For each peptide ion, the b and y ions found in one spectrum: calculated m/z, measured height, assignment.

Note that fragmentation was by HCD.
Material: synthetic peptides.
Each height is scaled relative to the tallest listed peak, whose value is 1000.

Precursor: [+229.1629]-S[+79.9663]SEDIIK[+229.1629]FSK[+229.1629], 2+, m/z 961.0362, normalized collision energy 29
```text
376.276: 660 <y(1)>
397.169: 360 <b(1)>
463.308: 530 <y(2)>
597.405: 980 <y(6)(2+)>
610.376: 670 <y(3)>
613.243: 200 <b(3)>
654.918: 200 <y(7)(2+)>
719.440: 160 <y(8)(2+)>
728.270: 510 <b(4)>
762.956: 870 <y(9)(2+)>
841.354: 180 <b(5)>
954.438: 220 <b(6)>
967.634: 820 <y(4)>
1080.718: 480 <y(5)>
1193.802: 1000 <y(6)>
1308.829: 290 <y(7)>
1524.904: 190 <y(9)>
```

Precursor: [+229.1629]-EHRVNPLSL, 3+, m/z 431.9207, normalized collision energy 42
```text
110.071: 60 <immonium H>
132.102: 220 <y(1)>
219.134: 130 <y(2)>
248.639: 20 <b(2)(2+)>
326.690: 250 <b(3)(2+)>
359.213: 110 <b(1)>
376.224: 80 <b(4)(2+)>
433.246: 1000 <b(5)(2+)>
468.275: 30 <y(8)(2+)>
481.772: 150 <b(6)(2+)>
496.272: 50 <b(2)>
538.314: 20 <b(7)(2+)>
865.484: 20 <b(5)>
```

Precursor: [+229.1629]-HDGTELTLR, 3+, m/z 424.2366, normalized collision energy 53
```text
175.119: 970 <y(1)>
184.118: 980 <b(1)(2+)>
241.632: 380 <b(2)(2+)>
270.142: 190 <b(3)(2+)>
288.203: 210 <y(2)>
367.229: 1000 <b(1)>
389.251: 240 <y(3)>
482.256: 320 <b(2)>
502.335: 90 <y(4)>
539.278: 100 <b(3)>
631.377: 20 <y(5)>
640.325: 20 <b(4)>
```

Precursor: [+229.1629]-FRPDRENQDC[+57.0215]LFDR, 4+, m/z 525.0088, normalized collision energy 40
```text
175.119: 1000 <y(1)>
219.111: 20 <y(3)(2+)>
267.173: 160 <b(2)(2+)>
290.146: 180 <y(2)>
301.178: 60 <b(5)(3+)>
315.700: 10 <b(3)(2+)>
344.193: 40 <b(6)(3+)>
373.213: 300 <b(4)(2+)>
377.239: 90 <b(1)>
382.207: 70 <b(7)(3+)>
424.893: 80 <b(8)(3+)>
437.214: 710 <y(3)>
451.264: 20 <b(5)(2+)>
463.235: 730 <b(9)(3+)>
515.785: 70 <b(6)(2+)>
516.579: 220 <b(10)(3+)>
533.340: 10 <b(2)>
550.298: 480 <y(4)>
554.274: 50 <b(11)(3+)>
572.807: 280 <b(7)(2+)>
603.296: 20 <b(12)(3+)>
636.836: 40 <b(8)(2+)>
641.639: 100 <b(13)(3+)>
676.804: 80 <y(10)(2+)>
694.349: 220 <b(9)(2+)>
710.329: 400 <y(5)>
734.318: 20 <y(11)(2+)>
745.419: 60 <b(4)>
774.365: 50 <b(10)(2+)>
782.844: 120 <y(12)(2+)>
825.356: 130 <y(6)>
830.907: 20 <b(11)(2+)>
953.415: 30 <y(7)>
1067.458: 30 <y(8)>
1196.500: 30 <y(9)>
```

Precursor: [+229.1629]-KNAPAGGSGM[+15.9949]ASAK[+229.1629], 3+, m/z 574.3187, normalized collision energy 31
```text
272.176: 30 <b(3)(2+)>
320.703: 70 <b(4)(2+)>
376.276: 380 <y(1)>
376.712: 60 <y(5)(2+)>
384.732: 70 <b(6)(2+)>
405.223: 50 <y(6)(2+)>
413.243: 110 <b(7)(2+)>
447.313: 530 <y(2)>
448.739: 20 <y(7)(2+)>
456.759: 80 <b(8)(2+)>
472.308: 200 <b(2)>
477.250: 60 <y(8)(2+)>
485.269: 190 <b(9)(2+)>
505.761: 80 <y(9)(2+)>
534.345: 1000 <y(3)>
541.279: 60 <y(10)(2+)>
543.345: 690 <b(3)>
558.787: 210 <b(10)(2+)>
589.805: 280 <y(11)(2+)>
594.306: 110 <b(11)(2+)>
605.382: 820 <y(4)>
625.324: 30 <y(12)(2+)>
637.822: 60 <b(12)(2+)>
711.435: 340 <b(5)>
752.417: 130 <y(5)>
768.457: 210 <b(6)>
809.439: 160 <y(6)>
825.478: 160 <b(7)>
896.471: 50 <y(7)>
912.510: 190 <b(8)>
953.492: 30 <y(8)>
969.531: 110 <b(9)>
1010.514: 90 <y(9)>
1081.551: 70 <y(10)>
```

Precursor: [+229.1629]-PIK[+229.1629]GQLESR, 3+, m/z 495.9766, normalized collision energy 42
```text
175.119: 790 <y(1)>
262.151: 1000 <y(2)>
391.194: 60 <y(3)>
399.286: 230 <b(3)(2+)>
427.797: 150 <b(4)(2+)>
440.307: 120 <b(2)>
491.826: 620 <b(5)(2+)>
504.278: 40 <y(4)>
523.811: 110 <y(7)(2+)>
548.368: 250 <b(6)(2+)>
580.353: 80 <y(8)(2+)>
612.889: 280 <b(7)(2+)>
656.405: 160 <b(8)(2+)>
689.358: 190 <y(6)>
```

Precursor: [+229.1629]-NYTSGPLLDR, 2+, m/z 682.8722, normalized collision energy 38
```text
175.119: 1000 <y(1)>
290.146: 50 <y(2)>
307.187: 50 <y(5)(2+)>
344.213: 375 <b(1)>
403.230: 50 <y(3)>
507.276: 175 <b(2)>
516.314: 100 <y(4)>
608.324: 150 <b(3)>
613.367: 75 <y(5)>
670.388: 100 <y(6)>
695.356: 125 <b(4)>
752.378: 500 <b(5)>
757.420: 125 <y(7)>
849.430: 50 <b(6)>
858.468: 125 <y(8)>
962.514: 225 <b(7)>
1021.531: 125 <y(9)>
1075.599: 50 <b(8)>
1190.625: 175 <b(9)>
```

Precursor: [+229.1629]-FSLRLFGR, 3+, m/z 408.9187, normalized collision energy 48
```text
175.119: 810 <y(1)>
232.140: 440 <y(2)>
324.701: 30 <y(5)(2+)>
367.232: 300 <b(4)(2+)>
377.239: 970 <b(1)>
379.209: 580 <y(3)>
381.243: 30 <y(6)(2+)>
424.759: 90 <y(7)(2+)>
464.271: 1000 <b(2)>
492.293: 490 <y(4)>
577.355: 140 <b(3)>
```

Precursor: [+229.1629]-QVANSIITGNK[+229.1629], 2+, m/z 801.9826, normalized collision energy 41
```text
358.229: 1000 <b(1)>
376.276: 250 <y(1)>
457.297: 430 <b(2)>
490.319: 110 <y(2)>
528.334: 230 <b(3)>
547.340: 220 <y(3)>
642.377: 300 <b(4)>
648.388: 310 <y(4)>
729.409: 390 <b(5)>
761.472: 180 <y(5)>
842.493: 180 <b(6)>
874.556: 40 <y(6)>
955.577: 70 <b(7)>
961.588: 50 <y(7)>
1056.625: 20 <b(8)>
1075.631: 30 <y(8)>
1146.668: 50 <y(9)>
1227.689: 10 <b(10)>
1245.736: 20 <y(10)>
```

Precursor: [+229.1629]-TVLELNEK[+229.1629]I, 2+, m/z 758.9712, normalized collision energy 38
```text
331.218: 1000 <b(1)>
430.286: 1000 <b(2)>
489.360: 590 <y(2)>
543.370: 590 <b(3)>
618.402: 240 <y(3)>
672.413: 990 <b(4)>
693.424: 350 <b(8)(2+)>
732.445: 470 <y(4)>
785.497: 340 <b(5)>
845.529: 390 <y(5)>
899.540: 270 <b(6)>
974.572: 350 <y(6)>
1028.583: 250 <b(7)>
1087.656: 350 <y(7)>
1186.724: 230 <y(8)>
```